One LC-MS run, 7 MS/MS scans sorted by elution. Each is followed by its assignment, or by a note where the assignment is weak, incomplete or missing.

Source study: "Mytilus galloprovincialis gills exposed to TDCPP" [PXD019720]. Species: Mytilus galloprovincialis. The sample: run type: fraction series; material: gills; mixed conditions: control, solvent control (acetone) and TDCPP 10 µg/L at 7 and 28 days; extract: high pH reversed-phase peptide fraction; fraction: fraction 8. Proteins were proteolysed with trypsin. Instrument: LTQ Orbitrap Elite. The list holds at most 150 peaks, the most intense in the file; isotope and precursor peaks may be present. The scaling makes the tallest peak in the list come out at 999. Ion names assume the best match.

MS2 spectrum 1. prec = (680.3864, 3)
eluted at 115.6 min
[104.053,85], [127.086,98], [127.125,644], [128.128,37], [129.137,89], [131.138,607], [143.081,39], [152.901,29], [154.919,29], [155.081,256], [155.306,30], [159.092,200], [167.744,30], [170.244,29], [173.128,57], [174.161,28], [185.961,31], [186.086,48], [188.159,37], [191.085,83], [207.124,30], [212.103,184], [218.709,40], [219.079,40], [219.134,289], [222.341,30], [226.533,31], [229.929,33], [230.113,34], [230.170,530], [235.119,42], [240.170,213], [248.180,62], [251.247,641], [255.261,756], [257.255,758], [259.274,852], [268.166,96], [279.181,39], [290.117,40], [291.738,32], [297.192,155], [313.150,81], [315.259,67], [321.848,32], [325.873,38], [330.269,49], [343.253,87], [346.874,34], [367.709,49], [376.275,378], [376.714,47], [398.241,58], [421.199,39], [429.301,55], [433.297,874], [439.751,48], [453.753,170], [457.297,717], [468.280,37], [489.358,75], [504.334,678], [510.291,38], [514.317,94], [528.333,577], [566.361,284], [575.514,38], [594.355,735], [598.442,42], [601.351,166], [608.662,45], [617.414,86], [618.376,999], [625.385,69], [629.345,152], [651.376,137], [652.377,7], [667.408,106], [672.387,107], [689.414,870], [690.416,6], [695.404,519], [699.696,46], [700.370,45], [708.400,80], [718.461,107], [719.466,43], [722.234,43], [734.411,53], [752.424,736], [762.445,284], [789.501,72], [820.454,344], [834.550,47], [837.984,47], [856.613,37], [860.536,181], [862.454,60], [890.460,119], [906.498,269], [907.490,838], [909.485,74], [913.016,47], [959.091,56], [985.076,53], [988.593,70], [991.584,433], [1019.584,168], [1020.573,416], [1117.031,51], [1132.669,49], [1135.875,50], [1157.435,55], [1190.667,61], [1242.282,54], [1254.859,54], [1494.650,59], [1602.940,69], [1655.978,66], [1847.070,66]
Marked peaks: 376.275 y1 | 433.297 y2 | 504.334 y3 | 618.376 y4 | 689.414 y5 | 820.454 y6 | 907.490 y7 | 1020.573 y8 | 1190.667 y10 | 343.253 b1 | 457.297 b2 | 594.355 b3 | 695.404 b4 | 752.424 b5 | 376.714 b5(2+) | 906.498 b7 | 453.753 b7(2+) | 1019.584 b8 | 510.291 b8(2+) | 1132.669 b9 | 601.351 y4-NH3 | 672.387 y5-NH3 | 890.460 y7-NH3 | 734.411 b5-H2O | 367.709 b5-H2O(2+) | 315.259 a1 | 429.301 a2 | 566.361 a3 | 667.408 a4 | 991.584 a8 | 127.086 int(GP-CO) | 155.081 int(GP) | 186.086 int(AN) | 191.085 int(SM-CO) | 212.103 int(GPG) | 219.079 int(SM) | 268.166 int(PGI) | 290.117 int(SMA) | 313.150 int(TGPG) | 468.280 int(PGILS) | 104.053 Imm-M | 230.170 tag ion | 127.125 tag reporter | 128.128 tag reporter | 129.137 tag reporter | 131.138 tag reporter | 690.416 y5 isotope
Possible peptides:
- (+229.16)-LNHTGPGILSMANAGK(+229.16): 0.99
Calculated mass: 2038.1399 Da
Share of listed intensity explained: 62%
Backbone bonds with an ion: 15 of 15
Organism: Mytilus galloprovincialis
Another precursor seems to contribute: (+229.16)-NLAPHWTQAATQLK(+229.16) (3+), giving 489.358 y2 | 528.333 b3 | 617.414 y3 | 625.385 b4 | 718.461 y4 | 762.445 b5 | 789.501 y5 | 860.536 y6 | 988.593 y7

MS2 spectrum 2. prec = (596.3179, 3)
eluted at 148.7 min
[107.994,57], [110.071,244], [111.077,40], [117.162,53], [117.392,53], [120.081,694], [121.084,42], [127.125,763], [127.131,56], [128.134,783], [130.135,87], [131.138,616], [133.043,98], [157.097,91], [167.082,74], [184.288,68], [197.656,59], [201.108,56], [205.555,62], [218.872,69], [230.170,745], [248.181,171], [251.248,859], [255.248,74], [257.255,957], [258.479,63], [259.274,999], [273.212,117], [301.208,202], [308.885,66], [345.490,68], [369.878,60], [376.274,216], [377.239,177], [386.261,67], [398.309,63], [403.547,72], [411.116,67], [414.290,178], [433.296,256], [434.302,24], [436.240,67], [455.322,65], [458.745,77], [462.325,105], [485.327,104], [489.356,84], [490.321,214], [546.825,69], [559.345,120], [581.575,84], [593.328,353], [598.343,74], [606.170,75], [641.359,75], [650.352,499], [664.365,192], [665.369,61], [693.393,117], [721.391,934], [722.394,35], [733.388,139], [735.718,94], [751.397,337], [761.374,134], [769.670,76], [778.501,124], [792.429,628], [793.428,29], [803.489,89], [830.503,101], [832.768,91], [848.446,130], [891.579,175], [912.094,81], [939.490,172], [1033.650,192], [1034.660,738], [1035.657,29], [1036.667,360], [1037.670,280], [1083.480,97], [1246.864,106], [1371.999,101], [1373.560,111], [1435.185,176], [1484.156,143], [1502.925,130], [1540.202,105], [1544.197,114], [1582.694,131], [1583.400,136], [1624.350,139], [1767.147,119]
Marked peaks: 376.274 y1 | 433.296 y2 | 593.328 y3 | 664.365 y4 | 751.397 y5 | 848.446 y6 | 377.239 b1 | 490.321 b2 | 650.352 b3 | 721.391 b4 | 792.429 b5 | 939.490 b6 | 733.388 y5-H2O | 462.325 a2 | 693.393 a4 | 120.081 Imm-F | 133.043 Imm-C(cam) | 230.170 tag ion | 127.125 tag reporter | 127.131 tag reporter | 128.134 tag reporter | 130.135 tag reporter | 131.138 tag reporter | 121.084 Imm-F isotope | 434.302 y2 isotope | 665.369 y4 isotope | 722.394 b4 isotope | 793.428 b5 isotope
Possible peptides:
- (+229.16)-FIC(+57.02)AAFPSAC(+57.02)GK(+229.16): 0.99
Calculated mass: 1785.9312 Da
Share of listed intensity explained: 46%
Backbone bonds with an ion: 11 of 11
Organism: Mytilus galloprovincialis

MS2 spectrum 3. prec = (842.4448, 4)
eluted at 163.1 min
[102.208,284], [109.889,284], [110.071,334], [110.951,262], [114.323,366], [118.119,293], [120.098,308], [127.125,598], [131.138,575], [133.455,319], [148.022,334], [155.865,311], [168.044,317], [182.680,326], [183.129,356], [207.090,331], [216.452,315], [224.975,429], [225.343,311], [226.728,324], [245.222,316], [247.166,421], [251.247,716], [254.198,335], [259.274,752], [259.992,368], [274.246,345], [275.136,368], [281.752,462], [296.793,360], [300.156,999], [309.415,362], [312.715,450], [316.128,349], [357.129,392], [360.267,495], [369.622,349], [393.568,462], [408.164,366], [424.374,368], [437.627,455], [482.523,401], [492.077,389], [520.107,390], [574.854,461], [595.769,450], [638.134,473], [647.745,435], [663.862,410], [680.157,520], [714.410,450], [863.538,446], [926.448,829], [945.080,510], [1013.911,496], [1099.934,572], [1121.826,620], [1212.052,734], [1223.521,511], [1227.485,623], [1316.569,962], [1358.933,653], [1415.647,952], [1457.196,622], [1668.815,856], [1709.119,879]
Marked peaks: 926.448 y8 | 1316.569 y11 | 1415.647 y12 | 300.156 b3 | 275.136 y4-NH3(2+) | 110.071 Imm-H | 127.125 tag reporter | 131.138 tag reporter
Possible peptides:
- (+42.01)-SIGVPIK(+229.16)VLHEAEGHIVTC(+57.02)ETTTGEVYR: 0.60

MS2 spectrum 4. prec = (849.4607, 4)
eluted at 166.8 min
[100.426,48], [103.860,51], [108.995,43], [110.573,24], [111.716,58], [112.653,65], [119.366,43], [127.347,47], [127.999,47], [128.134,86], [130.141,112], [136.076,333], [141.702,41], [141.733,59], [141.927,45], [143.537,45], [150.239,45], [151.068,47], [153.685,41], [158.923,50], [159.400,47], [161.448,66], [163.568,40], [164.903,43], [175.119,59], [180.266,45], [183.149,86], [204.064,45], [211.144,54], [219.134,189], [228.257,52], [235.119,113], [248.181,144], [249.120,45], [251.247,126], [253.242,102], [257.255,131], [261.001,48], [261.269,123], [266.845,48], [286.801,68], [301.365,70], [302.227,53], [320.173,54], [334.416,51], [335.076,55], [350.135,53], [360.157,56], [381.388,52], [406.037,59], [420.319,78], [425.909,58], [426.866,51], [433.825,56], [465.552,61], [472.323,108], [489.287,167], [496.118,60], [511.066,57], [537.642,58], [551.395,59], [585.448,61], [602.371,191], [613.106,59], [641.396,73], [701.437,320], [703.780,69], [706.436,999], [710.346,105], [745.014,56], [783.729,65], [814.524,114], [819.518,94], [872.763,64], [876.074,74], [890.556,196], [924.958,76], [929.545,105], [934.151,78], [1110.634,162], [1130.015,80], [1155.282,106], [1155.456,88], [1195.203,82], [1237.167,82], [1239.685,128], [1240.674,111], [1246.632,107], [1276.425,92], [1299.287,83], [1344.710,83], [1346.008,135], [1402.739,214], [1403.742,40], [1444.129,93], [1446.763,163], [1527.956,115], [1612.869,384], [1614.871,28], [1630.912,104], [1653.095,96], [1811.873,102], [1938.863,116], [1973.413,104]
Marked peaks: 175.119 y1 | 472.323 y4 | 706.436 y6 | 819.518 y7 | 890.556 y8 | 1110.634 y10 | 1239.685 y11 | 1402.739 y12 | 1612.869 y14 | 489.287 b3 | 602.371 b4 | 701.437 b5 | 814.524 b6 | 929.545 b7 | 1344.710 b12 | 350.135 int(YEG) | 136.076 Imm-Y | 128.134 tag reporter | 130.141 tag reporter | 1403.742 y12 isotope
Possible peptides:
- (+229.16)-TTGIVLDSGDGVTHTVPIYEGYALPHAILR: 0.99
Calculated mass: 3393.8135 Da
Share of listed intensity explained: 39%
Backbone bonds with an ion: 15 of 29
Organism: Mytilus galloprovincialis

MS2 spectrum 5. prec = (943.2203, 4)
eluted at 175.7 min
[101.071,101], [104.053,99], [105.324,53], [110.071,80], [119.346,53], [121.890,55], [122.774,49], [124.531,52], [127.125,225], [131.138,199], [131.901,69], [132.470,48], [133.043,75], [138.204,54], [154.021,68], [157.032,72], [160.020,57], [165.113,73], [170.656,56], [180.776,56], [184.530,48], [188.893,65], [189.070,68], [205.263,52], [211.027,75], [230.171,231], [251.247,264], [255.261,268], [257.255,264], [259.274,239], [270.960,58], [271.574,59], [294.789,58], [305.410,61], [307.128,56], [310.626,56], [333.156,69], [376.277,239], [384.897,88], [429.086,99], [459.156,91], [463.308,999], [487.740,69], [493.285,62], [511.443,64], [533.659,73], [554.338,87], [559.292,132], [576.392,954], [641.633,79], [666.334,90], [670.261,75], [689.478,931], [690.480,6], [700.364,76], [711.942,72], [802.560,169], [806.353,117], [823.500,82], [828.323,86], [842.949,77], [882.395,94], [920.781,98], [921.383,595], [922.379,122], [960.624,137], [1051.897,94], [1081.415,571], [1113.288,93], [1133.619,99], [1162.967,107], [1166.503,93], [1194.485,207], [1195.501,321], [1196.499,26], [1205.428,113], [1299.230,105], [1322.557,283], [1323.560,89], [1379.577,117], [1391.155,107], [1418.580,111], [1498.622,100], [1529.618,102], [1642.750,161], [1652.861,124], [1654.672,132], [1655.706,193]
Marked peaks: 376.277 y1 | 463.308 y2 | 576.392 y3 | 689.478 y4 | 802.560 y5 | 960.624 y7 | 559.292 b3 | 806.353 b5 | 921.383 b6 | 1081.415 b7 | 1194.485 b8 | 1322.557 b9 | 1379.577 b10 | 1166.503 a8 | 189.070 int(GM) | 333.156 int(QGF) | 101.071 Imm-Q | 104.053 Imm-M | 110.071 Imm-H | 133.043 Imm-C(cam) | 230.171 tag ion | 127.125 tag reporter | 131.138 tag reporter | 690.480 y4 isotope | 922.379 b6 isotope | 1323.560 b9 isotope
Possible peptides:
- (+229.16)-EAESC(+57.02)DC(+57.02)LQGFQLTHSLGGGTGSGMGTLLISK(+229.16): 0.55
- (+229.16)-EAESC(+57.02)DC(+57.02)LQGFQLTHSLGGGTGAGM(+15.99)GTLLISK(+229.16): 0.35

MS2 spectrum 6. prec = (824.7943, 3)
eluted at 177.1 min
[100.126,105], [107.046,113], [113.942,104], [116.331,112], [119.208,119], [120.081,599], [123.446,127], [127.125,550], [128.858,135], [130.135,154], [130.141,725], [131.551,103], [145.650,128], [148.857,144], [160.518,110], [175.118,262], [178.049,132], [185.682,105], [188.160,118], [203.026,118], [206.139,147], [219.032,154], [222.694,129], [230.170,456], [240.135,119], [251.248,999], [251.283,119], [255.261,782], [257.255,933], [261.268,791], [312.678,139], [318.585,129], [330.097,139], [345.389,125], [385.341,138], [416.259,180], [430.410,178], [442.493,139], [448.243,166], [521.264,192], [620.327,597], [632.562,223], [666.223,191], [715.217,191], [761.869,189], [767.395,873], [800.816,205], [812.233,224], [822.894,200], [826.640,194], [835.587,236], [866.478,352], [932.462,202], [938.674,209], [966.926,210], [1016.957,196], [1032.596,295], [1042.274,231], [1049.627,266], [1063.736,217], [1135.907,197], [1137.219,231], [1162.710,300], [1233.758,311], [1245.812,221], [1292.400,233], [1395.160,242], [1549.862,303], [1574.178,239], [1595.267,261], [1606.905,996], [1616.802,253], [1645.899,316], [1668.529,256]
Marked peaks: 175.118 y1 | 1049.627 y6 | 1162.710 y7 | 1233.758 y8 | 1606.905 y12 | 448.243 b2 | 620.327 b4 | 767.395 b5 | 1032.596 y6-NH3 | 120.081 Imm-F | 230.170 tag ion | 127.125 tag reporter | 130.135 tag reporter | 130.141 tag reporter
Possible peptides:
- (+229.16)-MSATFVGNTTAIQELFK(+229.16)R: 0.98
Calculated mass: 2471.3612 Da
Share of listed intensity explained: 33%
Backbone bonds with an ion: 8 of 17
Organism: Mytilus galloprovincialis

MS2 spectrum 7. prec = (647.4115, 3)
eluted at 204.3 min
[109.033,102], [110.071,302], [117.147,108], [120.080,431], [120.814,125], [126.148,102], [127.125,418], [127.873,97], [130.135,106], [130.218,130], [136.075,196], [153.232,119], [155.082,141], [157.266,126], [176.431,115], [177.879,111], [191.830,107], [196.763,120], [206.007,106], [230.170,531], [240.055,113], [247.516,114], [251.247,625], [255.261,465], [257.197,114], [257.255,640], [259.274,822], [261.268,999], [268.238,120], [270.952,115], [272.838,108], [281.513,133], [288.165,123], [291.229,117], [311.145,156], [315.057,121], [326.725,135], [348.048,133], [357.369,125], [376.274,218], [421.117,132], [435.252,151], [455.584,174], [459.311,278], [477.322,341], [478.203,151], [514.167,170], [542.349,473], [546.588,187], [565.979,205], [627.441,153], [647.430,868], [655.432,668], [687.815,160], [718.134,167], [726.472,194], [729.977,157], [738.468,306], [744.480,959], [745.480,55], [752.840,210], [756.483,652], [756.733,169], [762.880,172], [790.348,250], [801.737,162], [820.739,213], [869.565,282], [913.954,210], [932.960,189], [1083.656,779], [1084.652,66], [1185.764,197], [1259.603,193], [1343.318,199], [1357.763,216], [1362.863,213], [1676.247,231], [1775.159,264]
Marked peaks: 376.274 y1 | 477.322 y2 | 744.480 y5 | 542.349 b3 | 655.432 b4 | 756.483 b5 | 869.565 b6 | 1083.656 b8 | 459.311 y2-H2O | 726.472 y5-H2O | 738.468 b5-H2O | 627.441 a4 | 230.170 tag ion | 127.125 tag reporter | 130.135 tag reporter | 745.480 y5 isotope | 1084.652 b8 isotope
Possible peptides:
- (+229.16)-VVNLTLVDLPGLTK(+229.16): 0.99
Calculated mass: 1939.2123 Da
Share of listed intensity explained: 33%
Backbone bonds with an ion: 8 of 13